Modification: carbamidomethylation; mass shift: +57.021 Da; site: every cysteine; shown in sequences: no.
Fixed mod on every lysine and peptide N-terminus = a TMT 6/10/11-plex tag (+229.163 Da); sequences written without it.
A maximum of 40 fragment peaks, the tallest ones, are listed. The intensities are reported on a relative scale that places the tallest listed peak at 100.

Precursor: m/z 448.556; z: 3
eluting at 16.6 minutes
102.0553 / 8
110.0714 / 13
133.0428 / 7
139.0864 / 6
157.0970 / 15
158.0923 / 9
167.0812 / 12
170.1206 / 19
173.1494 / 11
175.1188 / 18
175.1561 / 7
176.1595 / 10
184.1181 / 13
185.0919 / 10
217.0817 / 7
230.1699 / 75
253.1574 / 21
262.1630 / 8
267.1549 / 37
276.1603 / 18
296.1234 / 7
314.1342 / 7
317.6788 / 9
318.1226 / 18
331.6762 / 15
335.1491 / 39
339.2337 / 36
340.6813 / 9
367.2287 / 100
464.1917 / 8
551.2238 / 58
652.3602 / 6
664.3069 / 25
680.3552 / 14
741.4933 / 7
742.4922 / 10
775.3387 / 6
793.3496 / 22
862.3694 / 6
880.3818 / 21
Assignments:
b1	367.2287
intact tag	230.1699
y4	551.2238
y2	335.1491
b3-H2O(2+)	267.1549
a1	339.2337
y5	664.3069
y6	793.3496
y7	880.3818
b3(2+)	276.1603
y2-NH3	318.1226
y1	175.1188
b4-H2O(2+)	331.6762
int(PS-CO)	157.0970
b4	680.3552
immonium H	110.0714
b1(2+)	184.1181
int(PS-H2O)	167.0812
int(PS)	185.0919
b4(2+)	340.6813
y1-NH3	158.0923
y3	464.1917
immonium E	102.0553
immonium C(cam)	133.0428
int(PSE)	314.1342
int(SE)	217.0817
int(PSE-H2O)	296.1234
a4	652.3602
y6-H2O	775.3387
y7-H2O	862.3694
Possible identities:
#1 HPSEISECR [0.99]
Chemical formula: C52[13C]4H91N16[15N]O19S | Theoretical neutral mass: 1342.6502 Da | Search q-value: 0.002 | Measured neutral mass: 1342.646 Da | Termini: one end was not made by the enzyme

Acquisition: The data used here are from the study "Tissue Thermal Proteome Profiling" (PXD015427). Biological source: Rattus norvegicus. The digestion used trypsin. Run on Q Exactive, fragmented with HCD.